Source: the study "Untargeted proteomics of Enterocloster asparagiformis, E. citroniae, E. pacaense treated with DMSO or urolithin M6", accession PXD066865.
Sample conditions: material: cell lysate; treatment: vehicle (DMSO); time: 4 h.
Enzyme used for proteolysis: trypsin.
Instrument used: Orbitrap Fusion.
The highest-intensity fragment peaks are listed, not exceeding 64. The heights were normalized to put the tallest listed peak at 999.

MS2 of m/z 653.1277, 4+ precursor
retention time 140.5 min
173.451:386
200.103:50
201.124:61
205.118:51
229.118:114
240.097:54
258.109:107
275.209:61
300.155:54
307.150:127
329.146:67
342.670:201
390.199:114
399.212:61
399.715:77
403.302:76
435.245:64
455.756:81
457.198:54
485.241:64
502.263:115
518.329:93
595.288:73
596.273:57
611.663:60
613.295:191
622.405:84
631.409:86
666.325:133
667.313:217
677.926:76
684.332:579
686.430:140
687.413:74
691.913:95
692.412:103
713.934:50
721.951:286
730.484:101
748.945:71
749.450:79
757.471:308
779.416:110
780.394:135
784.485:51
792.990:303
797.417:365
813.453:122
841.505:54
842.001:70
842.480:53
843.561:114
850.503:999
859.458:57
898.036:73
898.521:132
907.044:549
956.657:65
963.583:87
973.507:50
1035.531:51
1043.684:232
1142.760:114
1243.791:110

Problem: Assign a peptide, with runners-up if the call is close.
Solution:
1) QVEQQALIDAAAQTVSLLVIDKKK 98%

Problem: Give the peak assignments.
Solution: 173.451 is y4³⁺, 200.103 is QA internal, 201.124 is TV internal, 229.118 is VE internal, 240.097 is EQ-H2O internal, 258.109 is EQ internal, 275.209 is y2, 300.155 is IDA internal, 329.146 is DAAA internal, 403.302 is y3, 485.241 is b4, 518.329 is y4, 595.288 is b5-H2O, 596.273 is b5-NH3, 613.295 is b5, 622.405 is y11²⁺, 631.409 is y5, 666.325 is b6-H2O, 667.313 is b6-NH3, 677.926 is y12-NH3²⁺, 684.332 is b6, 686.430 is y12²⁺, 721.951 is y13²⁺, 730.484 is y6, 757.471 is y14²⁺, 779.416 is b7-H2O, 780.394 is b7-NH3, 784.485 is y15-NH3²⁺, 792.990 is y15²⁺, 797.417 is b7, 841.505 is y16-H2O²⁺, 842.001 is y16-NH3²⁺, 843.561 is y7, 850.503 is y16²⁺, 898.036 is y17-H2O²⁺, 898.521 is y17-NH3²⁺, 907.044 is y17²⁺, 956.657 is y8, 963.583 is y18²⁺, 1043.684 is y9, 1142.760 is y10, 1243.791 is y11